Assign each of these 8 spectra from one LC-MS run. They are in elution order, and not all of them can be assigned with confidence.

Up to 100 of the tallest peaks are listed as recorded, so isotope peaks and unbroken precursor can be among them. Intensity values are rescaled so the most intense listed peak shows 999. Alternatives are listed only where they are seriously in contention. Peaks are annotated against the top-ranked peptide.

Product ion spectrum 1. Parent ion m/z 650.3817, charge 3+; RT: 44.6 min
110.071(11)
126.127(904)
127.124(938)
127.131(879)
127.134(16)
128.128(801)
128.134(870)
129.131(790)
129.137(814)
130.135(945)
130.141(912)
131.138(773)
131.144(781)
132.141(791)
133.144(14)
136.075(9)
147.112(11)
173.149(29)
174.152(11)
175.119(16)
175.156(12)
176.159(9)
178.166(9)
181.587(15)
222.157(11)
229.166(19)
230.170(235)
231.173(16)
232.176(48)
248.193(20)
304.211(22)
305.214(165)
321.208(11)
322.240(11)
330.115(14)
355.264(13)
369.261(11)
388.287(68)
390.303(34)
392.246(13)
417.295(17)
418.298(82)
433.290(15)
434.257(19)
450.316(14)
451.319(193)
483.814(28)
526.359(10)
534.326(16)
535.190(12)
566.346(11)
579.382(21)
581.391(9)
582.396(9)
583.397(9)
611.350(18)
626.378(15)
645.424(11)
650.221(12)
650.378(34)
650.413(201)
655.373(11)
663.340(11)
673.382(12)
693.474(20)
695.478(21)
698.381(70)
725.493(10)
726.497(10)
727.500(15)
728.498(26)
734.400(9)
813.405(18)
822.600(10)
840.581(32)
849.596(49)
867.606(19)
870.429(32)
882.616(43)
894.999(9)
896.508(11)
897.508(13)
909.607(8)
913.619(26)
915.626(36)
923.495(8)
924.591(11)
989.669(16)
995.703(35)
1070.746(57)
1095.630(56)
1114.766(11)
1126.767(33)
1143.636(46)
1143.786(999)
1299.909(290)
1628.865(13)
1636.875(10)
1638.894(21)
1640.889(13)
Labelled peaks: 130.135 [tag reporter], 127.124 [tag reporter], 130.141 [tag reporter], 126.127 [tag reporter], 127.131 [tag reporter], 128.134 [tag reporter], 129.137 [tag reporter], 128.128 [tag reporter], 132.141 [tag reporter], 129.131 [tag reporter], 131.144 [tag reporter], 131.138 [tag reporter], 451.319 [y1], 305.214 [whole tag], 698.381 [y3], 650.378 [parent(3+)], 870.429 [y5], 483.814 [b3(2+)], 611.350 [y2], 813.405 [y4], 127.134 [tag reporter], 433.290 [b2(2+)], 626.378 [b6(2+)], 133.144 [tag reporter], 369.261 [b1(2+)]
Best match: [TMTpro]-K[TMTpro]QTIGN[Deamidated]SC[Carbamidomethyl]K[TMTpro]
Reliability: highly likely

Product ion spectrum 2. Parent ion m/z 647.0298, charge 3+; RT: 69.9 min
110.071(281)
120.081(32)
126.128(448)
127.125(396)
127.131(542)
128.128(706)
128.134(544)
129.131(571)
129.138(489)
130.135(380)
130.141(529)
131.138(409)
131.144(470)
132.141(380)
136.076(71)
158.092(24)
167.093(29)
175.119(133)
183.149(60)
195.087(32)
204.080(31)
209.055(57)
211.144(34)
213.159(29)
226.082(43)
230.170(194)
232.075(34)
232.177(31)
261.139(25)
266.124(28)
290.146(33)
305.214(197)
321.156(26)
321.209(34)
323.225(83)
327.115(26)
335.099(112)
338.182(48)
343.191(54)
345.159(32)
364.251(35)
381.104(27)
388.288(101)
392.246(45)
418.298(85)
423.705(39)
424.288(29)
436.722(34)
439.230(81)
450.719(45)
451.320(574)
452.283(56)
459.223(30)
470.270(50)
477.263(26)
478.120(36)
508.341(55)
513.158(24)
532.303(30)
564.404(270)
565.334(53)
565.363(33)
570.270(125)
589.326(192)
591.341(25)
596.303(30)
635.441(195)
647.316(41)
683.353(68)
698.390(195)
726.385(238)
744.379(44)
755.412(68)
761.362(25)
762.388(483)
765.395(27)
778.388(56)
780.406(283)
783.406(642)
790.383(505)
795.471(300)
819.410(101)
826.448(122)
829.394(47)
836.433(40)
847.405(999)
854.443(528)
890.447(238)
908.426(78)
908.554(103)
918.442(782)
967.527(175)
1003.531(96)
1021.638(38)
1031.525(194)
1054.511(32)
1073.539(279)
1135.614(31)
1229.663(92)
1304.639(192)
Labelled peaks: 847.405 [b6], 918.442 [b7], 128.128 [tag reporter], 783.406 [b6-CH4SO], 451.320 [y1], 129.131 [tag reporter], 128.134 [tag reporter], 127.131 [tag reporter], 130.141 [tag reporter], 854.443 [b7-CH4SO], 790.383 [b5], 129.138 [tag reporter], 762.388 [a5], 131.144 [tag reporter], 126.128 [tag reporter], 131.138 [tag reporter], 127.125 [tag reporter], 132.141 [tag reporter], 130.135 [tag reporter], 795.471 [y4], 110.071 [immonium H], 564.404 [y2], 726.385 [b5-CH4SO], 890.447 [a7], 305.214 [whole tag], 635.441 [y3], 1031.525 [b8], 1304.639 [b10], 589.326 [b4-CH4SO], 967.527 [b8-CH4SO], 908.554 [y5], 819.410 [a6], 1003.531 [a8], 829.394 [b6-H2O], 450.719 [b7-H2O(2+)], 392.246 [b1], 1021.638 [y6], 364.251 [a1], 232.075 [internal-C[Carbamidomethyl]A], 345.159 [internal-IC[Carbamidomethyl]A], 195.087 [internal-GH], 204.080 [internal-C[Carbamidomethyl]A-CO], 596.303 [b3], 532.303 [b3-CH4SO], 167.093 [internal-GH-CO], 266.124 [internal-HGA]
Best match: [TMTpro]-SM[Oxidation]GGHGALIC[Carbamidomethyl]ALK[TMTpro]
Reliability: almost certain

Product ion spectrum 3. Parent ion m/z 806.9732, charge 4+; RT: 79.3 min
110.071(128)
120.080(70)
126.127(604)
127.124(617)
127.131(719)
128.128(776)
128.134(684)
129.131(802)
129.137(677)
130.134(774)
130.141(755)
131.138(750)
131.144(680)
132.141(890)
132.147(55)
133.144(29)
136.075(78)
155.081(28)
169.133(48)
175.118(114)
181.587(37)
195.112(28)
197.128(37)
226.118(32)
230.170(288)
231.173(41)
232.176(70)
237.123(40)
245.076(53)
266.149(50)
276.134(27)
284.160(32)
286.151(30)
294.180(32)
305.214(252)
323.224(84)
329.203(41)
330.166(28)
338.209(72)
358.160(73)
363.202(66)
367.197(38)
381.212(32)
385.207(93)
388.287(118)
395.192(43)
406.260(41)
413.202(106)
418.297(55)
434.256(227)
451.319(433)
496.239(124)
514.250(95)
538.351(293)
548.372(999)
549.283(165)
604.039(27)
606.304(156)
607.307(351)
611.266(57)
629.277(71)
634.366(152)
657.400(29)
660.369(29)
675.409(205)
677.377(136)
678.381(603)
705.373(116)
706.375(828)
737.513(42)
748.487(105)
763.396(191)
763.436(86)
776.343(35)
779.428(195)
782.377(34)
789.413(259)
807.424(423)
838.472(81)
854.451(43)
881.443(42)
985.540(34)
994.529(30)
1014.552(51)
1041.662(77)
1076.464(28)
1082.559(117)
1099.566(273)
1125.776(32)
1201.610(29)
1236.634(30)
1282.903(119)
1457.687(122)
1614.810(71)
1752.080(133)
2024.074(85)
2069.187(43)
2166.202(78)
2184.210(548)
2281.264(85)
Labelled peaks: 548.372 [y2], 132.141 [tag reporter], 129.131 [tag reporter], 128.128 [tag reporter], 130.134 [tag reporter], 130.141 [tag reporter], 131.138 [tag reporter], 127.131 [tag reporter], 128.134 [tag reporter], 131.144 [tag reporter], 129.137 [tag reporter], 127.124 [tag reporter], 126.127 [tag reporter], 2184.210 [b11], 451.319 [y1], 305.214 [whole tag], 634.366 [y9-H2O(2+)], 1752.080 [b7], 1282.903 [b3], 748.487 [y4], 2281.264 [b12], 2166.202 [b11-H2O], 1041.662 [y7], 132.147 [tag reporter], 266.149 [internal-PVS-H2O], 2069.187 [b10], 737.513 [b1], 381.212 [internal-PPVS], 284.160 [internal-PVS], 294.180 [internal-PPV], 133.144 [tag reporter]
Best match: [TMTpro]-K[TMTpro]LK[TMTpro]PQEN[Deamidated]GMEDPPVSLPK[TMTpro]
Reliability: almost certain

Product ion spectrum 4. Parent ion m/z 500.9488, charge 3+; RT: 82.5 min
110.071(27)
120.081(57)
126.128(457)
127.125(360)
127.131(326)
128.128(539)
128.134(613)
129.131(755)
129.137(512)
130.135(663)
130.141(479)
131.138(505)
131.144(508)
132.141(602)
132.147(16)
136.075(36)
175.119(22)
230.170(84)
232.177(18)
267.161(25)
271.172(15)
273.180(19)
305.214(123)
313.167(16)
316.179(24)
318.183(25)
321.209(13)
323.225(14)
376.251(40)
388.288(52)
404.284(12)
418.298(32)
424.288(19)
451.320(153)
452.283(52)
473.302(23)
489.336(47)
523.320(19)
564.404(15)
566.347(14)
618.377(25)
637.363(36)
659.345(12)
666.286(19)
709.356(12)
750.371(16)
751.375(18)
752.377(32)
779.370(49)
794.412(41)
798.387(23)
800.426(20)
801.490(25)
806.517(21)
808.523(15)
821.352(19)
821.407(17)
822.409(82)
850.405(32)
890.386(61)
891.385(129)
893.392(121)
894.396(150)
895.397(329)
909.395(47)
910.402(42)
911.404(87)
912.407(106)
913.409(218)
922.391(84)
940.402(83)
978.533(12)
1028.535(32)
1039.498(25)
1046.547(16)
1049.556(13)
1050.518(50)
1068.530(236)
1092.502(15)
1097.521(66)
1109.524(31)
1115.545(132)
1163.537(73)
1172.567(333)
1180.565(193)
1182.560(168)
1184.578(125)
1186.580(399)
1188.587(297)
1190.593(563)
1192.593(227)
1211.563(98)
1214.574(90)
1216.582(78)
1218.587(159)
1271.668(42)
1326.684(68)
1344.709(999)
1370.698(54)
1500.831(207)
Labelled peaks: 129.131 [tag reporter], 130.135 [tag reporter], 128.134 [tag reporter], 132.141 [tag reporter], 128.128 [tag reporter], 129.137 [tag reporter], 131.144 [tag reporter], 131.138 [tag reporter], 130.141 [tag reporter], 126.128 [tag reporter], 127.125 [tag reporter], 127.131 [tag reporter], 1500.831 [parent], 451.320 [y1], 305.214 [whole tag], 120.081 [immonium F], 452.283 [b1], 1050.518 [b6], 637.363 [b3], 136.075 [immonium Y], 800.426 [b4], 424.288 [a1], 523.320 [b2], 132.147 [tag reporter], 1049.556 [y6]
Best match: [TMTpro]-FANYIDK[TMTpro] with a sodium ion in place of a proton (+21.982 Da) (unlocalised)
Reliability: about even

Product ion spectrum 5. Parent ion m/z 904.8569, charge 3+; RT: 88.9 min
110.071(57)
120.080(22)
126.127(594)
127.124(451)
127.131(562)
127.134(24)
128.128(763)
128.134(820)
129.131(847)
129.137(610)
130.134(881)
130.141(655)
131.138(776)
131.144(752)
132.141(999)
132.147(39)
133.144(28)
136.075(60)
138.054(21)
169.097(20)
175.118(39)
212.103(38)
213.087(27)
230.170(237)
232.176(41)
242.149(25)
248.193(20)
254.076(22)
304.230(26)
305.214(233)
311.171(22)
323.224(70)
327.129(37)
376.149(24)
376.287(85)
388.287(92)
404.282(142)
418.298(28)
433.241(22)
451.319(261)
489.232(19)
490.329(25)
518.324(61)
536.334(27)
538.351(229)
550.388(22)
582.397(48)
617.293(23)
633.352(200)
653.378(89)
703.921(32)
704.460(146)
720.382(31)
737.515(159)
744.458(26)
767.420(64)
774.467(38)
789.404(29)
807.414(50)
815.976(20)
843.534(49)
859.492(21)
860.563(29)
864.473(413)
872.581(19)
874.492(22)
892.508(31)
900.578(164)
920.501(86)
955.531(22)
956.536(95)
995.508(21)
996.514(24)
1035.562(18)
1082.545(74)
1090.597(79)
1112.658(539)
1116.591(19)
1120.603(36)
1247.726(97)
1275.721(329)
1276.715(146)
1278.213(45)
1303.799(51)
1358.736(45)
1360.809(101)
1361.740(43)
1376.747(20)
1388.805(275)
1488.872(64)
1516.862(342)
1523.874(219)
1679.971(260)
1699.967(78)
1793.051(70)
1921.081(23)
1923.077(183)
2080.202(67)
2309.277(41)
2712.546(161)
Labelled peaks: 132.141 [tag reporter], 130.134 [tag reporter], 129.131 [tag reporter], 128.134 [tag reporter], 131.138 [tag reporter], 128.128 [tag reporter], 131.144 [tag reporter], 130.141 [tag reporter], 129.137 [tag reporter], 126.127 [tag reporter], 127.131 [tag reporter], 127.124 [tag reporter], 451.319 [y1], 1679.971 [y13], 305.214 [whole tag], 1523.874 [y11], 633.352 [b3], 2712.546 [parent], 704.460 [y4], 404.282 [b1], 920.501 [b6], 376.287 [a1], 1090.597 [b8], 1793.051 [y14], 2080.202 [y17], 518.324 [b2], 136.075 [immonium Y], 1303.799 [y9], 807.414 [b5], 843.534 [y5-NH3], 2309.277 [y19], 132.147 [tag reporter], 892.508 [a6], 720.382 [b4], 860.563 [y5], 789.404 [b5-H2O], 133.144 [tag reporter], 490.329 [a2], 127.134 [tag reporter], 550.388 [y2]
Best match: [TMTpro]-VNN[Deamidated]SSLIGVGYTQTLRPGVK[TMTpro]
Reliability: almost certain

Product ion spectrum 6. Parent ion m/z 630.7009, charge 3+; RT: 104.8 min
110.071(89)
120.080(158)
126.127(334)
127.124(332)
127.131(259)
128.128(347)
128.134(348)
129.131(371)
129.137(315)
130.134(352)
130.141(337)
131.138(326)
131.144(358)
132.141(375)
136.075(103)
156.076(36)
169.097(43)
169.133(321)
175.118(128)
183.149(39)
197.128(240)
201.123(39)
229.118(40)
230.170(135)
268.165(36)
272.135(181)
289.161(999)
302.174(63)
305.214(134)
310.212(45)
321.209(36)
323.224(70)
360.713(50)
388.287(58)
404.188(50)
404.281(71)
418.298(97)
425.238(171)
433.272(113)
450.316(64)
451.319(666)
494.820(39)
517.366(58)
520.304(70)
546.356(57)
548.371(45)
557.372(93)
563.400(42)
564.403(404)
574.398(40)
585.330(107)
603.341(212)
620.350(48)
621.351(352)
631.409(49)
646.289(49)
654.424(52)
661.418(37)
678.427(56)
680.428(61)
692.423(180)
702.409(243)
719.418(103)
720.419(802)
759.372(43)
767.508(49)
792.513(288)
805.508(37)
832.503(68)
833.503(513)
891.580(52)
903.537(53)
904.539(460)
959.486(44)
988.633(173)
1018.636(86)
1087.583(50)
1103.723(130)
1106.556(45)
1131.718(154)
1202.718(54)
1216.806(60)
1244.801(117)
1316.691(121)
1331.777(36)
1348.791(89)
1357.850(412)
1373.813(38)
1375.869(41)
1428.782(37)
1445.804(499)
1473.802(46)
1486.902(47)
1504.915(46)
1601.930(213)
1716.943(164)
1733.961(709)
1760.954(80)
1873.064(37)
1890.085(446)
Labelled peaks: 289.161 [y2], 1890.085 [parent], 132.141 [tag reporter], 129.131 [tag reporter], 131.144 [tag reporter], 130.134 [tag reporter], 128.134 [tag reporter], 128.128 [tag reporter], 130.141 [tag reporter], 126.127 [tag reporter], 127.124 [tag reporter], 131.138 [tag reporter], 129.137 [tag reporter], 127.131 [tag reporter], 1601.930 [b11], 272.135 [y2-NH3], 120.080 [immonium F], 1131.718 [b7], 305.214 [whole tag], 1103.723 [a7], 175.118 [y1], 1316.691 [y11], 1244.801 [b8], 418.298 [b1], 557.372 [b2-NH3], 1018.636 [b6], 1216.806 [a8], 654.424 [b3-NH3], 404.188 [y3], 767.508 [b4-NH3], 646.289 [y5], 1486.902 [b10], 1106.556 [y9], 959.486 [y8], 759.372 [y6], 574.398 [b2]
Best match: [TMTpro]-LRPLFSLLNQN[Deamidated]NR
Reliability: almost certain

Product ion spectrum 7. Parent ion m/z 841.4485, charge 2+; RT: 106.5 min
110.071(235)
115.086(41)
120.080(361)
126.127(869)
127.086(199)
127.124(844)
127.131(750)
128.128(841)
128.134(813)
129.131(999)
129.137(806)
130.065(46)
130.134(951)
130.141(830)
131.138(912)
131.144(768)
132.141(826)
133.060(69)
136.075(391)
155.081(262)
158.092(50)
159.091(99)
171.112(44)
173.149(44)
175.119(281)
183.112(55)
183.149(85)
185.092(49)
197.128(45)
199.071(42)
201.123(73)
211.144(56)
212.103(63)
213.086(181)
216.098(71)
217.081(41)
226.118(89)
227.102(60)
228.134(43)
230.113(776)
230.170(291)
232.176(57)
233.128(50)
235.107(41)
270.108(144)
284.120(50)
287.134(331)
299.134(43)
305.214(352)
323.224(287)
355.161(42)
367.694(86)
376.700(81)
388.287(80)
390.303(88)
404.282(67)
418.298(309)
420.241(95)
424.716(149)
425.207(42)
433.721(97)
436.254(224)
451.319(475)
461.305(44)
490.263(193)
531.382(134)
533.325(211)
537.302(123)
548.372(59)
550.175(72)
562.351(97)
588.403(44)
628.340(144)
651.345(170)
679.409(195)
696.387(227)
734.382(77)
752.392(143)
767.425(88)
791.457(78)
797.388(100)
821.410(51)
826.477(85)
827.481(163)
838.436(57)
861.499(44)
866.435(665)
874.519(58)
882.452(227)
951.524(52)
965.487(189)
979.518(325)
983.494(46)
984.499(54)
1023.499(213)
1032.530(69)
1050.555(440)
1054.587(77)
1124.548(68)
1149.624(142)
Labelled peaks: 129.131 [tag reporter], 130.134 [tag reporter], 131.138 [tag reporter], 126.127 [tag reporter], 127.124 [tag reporter], 128.128 [tag reporter], 130.141 [tag reporter], 132.141 [tag reporter], 128.134 [tag reporter], 129.137 [tag reporter], 230.113 [y2], 131.144 [tag reporter], 127.131 [tag reporter], 866.435 [b5], 1050.555 [b7], 120.080 [immonium F], 305.214 [whole tag], 287.134 [y3], 979.518 [b6], 436.254 [b1], 213.086 [y2-NH3], 651.345 [b3], 270.108 [y3-NH3], 752.392 [b4], 1149.624 [b8], 537.302 [b2], 734.382 [b4-H2O], 212.103 [y2-H2O], 838.436 [a5], 951.524 [a6]
Best match: [TMTpro]-MTNTNLAVVFGPN
Reliability: almost certain

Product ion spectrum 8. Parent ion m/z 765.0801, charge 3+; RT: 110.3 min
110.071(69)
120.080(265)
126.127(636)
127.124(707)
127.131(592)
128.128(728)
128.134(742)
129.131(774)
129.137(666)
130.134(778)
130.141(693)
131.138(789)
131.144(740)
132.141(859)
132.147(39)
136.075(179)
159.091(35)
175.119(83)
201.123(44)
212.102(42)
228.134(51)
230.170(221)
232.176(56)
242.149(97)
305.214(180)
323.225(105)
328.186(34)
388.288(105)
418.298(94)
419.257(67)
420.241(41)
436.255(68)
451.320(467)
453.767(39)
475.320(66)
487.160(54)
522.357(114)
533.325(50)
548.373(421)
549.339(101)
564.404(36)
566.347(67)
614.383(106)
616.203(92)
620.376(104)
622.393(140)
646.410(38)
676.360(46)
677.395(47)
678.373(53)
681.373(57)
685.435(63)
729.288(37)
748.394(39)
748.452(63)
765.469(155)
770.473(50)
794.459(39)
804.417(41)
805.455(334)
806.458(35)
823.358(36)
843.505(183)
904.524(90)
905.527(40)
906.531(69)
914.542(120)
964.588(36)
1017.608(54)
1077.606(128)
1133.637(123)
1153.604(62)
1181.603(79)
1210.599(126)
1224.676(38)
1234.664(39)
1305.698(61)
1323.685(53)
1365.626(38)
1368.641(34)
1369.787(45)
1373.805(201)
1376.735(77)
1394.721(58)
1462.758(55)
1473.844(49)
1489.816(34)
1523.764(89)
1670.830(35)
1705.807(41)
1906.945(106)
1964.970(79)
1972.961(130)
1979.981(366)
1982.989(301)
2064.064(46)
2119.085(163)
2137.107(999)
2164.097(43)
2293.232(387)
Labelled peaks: 132.141 [tag reporter], 131.138 [tag reporter], 130.134 [tag reporter], 129.131 [tag reporter], 128.134 [tag reporter], 131.144 [tag reporter], 128.128 [tag reporter], 127.124 [tag reporter], 130.141 [tag reporter], 129.137 [tag reporter], 126.127 [tag reporter], 127.131 [tag reporter], 451.320 [y1], 2293.232 [parent], 120.080 [immonium F], 305.214 [whole tag], 1210.599 [b8], 522.357 [y2], 1523.764 [b11], 1376.735 [y10], 419.257 [b1], 1305.698 [y9], 1394.721 [b10], 1323.685 [b9], 770.473 [y4], 676.360 [b3], 804.417 [b4], 1234.664 [y8], 132.147 [tag reporter], 1670.830 [b12], 1489.816 [y11]
Best match: [TMTpro]-NQEQLAAELAEFTAK[TMTpro] with a sodium ion in place of a proton (+21.982 Da) (unlocalised)
Reliability: highly likely

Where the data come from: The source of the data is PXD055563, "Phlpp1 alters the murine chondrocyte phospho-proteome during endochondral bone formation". Source species: Mus musculus. Recorded for this sample: material: chondrocytes; extract: total protein (unenriched); fraction: 01. Enzyme: trypsin. Instrument used: Orbitrap Fusion Lumos.